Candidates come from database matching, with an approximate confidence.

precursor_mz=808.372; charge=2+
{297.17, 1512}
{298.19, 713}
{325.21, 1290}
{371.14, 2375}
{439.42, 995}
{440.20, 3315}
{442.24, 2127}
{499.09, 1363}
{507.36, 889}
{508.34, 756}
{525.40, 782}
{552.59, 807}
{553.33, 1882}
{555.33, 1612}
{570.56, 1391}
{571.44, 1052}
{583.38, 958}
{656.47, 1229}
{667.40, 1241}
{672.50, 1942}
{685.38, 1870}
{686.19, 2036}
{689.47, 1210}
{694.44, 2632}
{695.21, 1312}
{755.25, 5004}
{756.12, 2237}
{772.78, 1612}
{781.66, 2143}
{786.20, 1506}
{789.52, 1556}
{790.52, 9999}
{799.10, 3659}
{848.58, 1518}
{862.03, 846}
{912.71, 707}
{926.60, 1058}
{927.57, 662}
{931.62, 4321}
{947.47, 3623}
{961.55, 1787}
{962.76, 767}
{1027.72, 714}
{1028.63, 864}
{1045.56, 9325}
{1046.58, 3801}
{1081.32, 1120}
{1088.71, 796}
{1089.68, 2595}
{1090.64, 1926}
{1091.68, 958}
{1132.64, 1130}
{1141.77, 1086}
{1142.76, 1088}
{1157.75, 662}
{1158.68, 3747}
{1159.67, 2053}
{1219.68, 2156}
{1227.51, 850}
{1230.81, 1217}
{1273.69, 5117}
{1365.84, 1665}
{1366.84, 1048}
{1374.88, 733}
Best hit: EGGVDLNDC[Carbamidomethyl]TLASEK[Label:13C(6)15N(2)]
Confidence: 99%
Other possibilities: none found
Modified residues: carbamidomethylation on C9 and a heavy SILAC label on K15
Formula: C58[13C]6H106N16[15N]2O28S
Calculated mass: 1614.7287 Da
Backbone bonds with an ion: 8 of 14
Source protein: Ribosome maturation factor RimP (rimP, A6QGG5)
Peak annotations:
{297.17, 1512} = none
{298.19, 713} = none
{325.21, 1290} = b4-H2O
{371.14, 2375} = y3
{439.42, 995} = none
{440.20, 3315} = b5-H2O
{442.24, 2127} = y4
{499.09, 1363} = none
{507.36, 889} = none
{508.34, 756} = none
{525.40, 782} = none
{552.59, 807} = none
{553.33, 1882} = b6-H2O
{555.33, 1612} = y5
{570.56, 1391} = none
{571.44, 1052} = none
{583.38, 958} = none
{656.47, 1229} = y6
{667.40, 1241} = b7-H2O
{672.50, 1942} = none
{685.38, 1870} = b7
{686.19, 2036} = none
{689.47, 1210} = none
{694.44, 2632} = none
{695.21, 1312} = none
{755.25, 5004} = none
{756.12, 2237} = none
{772.78, 1612} = none
{781.66, 2143} = none
{786.20, 1506} = none
{789.52, 1556} = none
{790.52, 9999} = none
{799.10, 3659} = precursor-H2O(2+)
{848.58, 1518} = none
{862.03, 846} = none
{912.71, 707} = none
{926.60, 1058} = none
{927.57, 662} = none
{931.62, 4321} = y8
{947.47, 3623} = none
{961.55, 1787} = none
{962.76, 767} = none
{1027.72, 714} = y9-H2O
{1028.63, 864} = none
{1045.56, 9325} = y9
{1046.58, 3801} = y9 13C
{1081.32, 1120} = none
{1088.71, 796} = none
{1089.68, 2595} = none
{1090.64, 1926} = none
{1091.68, 958} = none
{1132.64, 1130} = none
{1141.77, 1086} = none
{1142.76, 1088} = none
{1157.75, 662} = none
{1158.68, 3747} = y10
{1159.67, 2053} = y10 13C
{1219.68, 2156} = none
{1227.51, 850} = b12-H2O
{1230.81, 1217} = none
{1273.69, 5117} = y11
{1365.84, 1665} = none
{1366.84, 1048} = none
{1374.88, 733} = none

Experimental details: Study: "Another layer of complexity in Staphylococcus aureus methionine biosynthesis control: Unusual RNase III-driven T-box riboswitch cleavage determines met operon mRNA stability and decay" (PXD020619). Derived from Staphylococcus aureus subsp. aureus str. Newman. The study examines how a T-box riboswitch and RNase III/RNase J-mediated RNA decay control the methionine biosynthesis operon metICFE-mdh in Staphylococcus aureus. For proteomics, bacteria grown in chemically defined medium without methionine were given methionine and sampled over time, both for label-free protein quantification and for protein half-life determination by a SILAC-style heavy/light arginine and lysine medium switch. Peptides were generated by digestion with trypsin. MS2 resolution: low (0.5 m/z tolerance).